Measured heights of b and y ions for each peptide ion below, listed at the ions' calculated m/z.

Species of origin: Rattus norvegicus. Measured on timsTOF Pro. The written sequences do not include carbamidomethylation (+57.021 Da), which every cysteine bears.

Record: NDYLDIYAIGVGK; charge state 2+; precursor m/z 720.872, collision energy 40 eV
204.134  84 y2
303.203  50 y3
360.224  16 y4
393.140  46 b3
473.308  59 y5
544.345  54 y6
621.251  28 b5
707.409  75 y7
734.336  62 b6
820.493  46 y8
935.520  100 y9
1048.604  27 y10
1211.667  62 y11

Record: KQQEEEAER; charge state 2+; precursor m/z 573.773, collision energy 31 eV
257.161  20 b2
375.199  53 y3
385.219  75 b3
504.241  67 y4
514.262  57 b4
633.284  57 y5
762.326  48 y6
890.385  80 y7
1018.444  100 y8

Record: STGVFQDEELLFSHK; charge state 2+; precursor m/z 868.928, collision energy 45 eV
246.108  84 b3
284.172  68 y2
345.177  51 b4
371.204  65 y3
518.272  100 y4
631.356  64 y5
873.483  39 y7
1002.525  59 y8
1117.552  48 y9
1219.584  9 b11
1245.611  38 y10
1392.679  36 y11

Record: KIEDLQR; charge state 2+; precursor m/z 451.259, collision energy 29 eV
303.178  4 y2
371.229  12 b3
416.262  8 y3
486.256  7 b4
531.289  22 y4
599.340  7 b5
660.331  100 y5
727.398  10 b6
773.415  44 y6

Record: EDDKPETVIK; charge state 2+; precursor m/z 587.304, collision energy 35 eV
245.077  6 b2
260.197  10 y2
359.265  8 y3
360.104  8 b3
460.313  12 y4
488.199  6 b4
585.251  2 b5
589.356  10 y5
686.408  100 y6
714.294  9 b6
814.503  8 y7
815.342  18 b7
914.410  24 b8
929.530  17 y8
1027.494  7 b9
1044.557  6 y9

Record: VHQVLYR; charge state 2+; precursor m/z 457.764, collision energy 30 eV
237.135  10 b2
338.182  7 y2
365.193  11 b3
451.266  15 y3
464.262  4 b4
550.335  39 y4
577.346  2 b5
678.393  100 y5
740.409  1 b6
815.452  8 y6

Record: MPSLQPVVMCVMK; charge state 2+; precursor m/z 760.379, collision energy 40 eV
557.275  100 b5
668.293  78 y5
753.396  95 b7
767.361  51 y6
866.430  26 y7
963.482  67 y8
983.505  66 b9
1091.541  63 y9
1204.625  100 y10
1291.657  49 y11

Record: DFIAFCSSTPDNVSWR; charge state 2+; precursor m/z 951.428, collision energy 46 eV
263.103  46 b2
361.198  34 y2
376.187  69 b3
447.224  52 b4
448.230  44 y3
547.299  19 y4
594.292  77 b5
661.342  28 y5
754.323  35 b6
776.369  49 y6
873.421  100 y7
928.387  37 b8
974.469  31 y8
1029.435  33 b9
1061.501  13 y9
1148.533  48 y10
1308.564  28 y11
1454.626  6 b13
1455.632  13 y12
1526.669  19 y13

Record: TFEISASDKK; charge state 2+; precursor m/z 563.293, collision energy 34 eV
249.123  95 b2
275.208  73 y2
378.166  19 b3
390.235  57 y3
477.267  31 y4
491.250  52 b4
548.304  45 y5
578.282  51 b5
635.336  100 y6
748.420  99 y7
851.378  33 b8
877.463  76 y8
1024.531  25 y9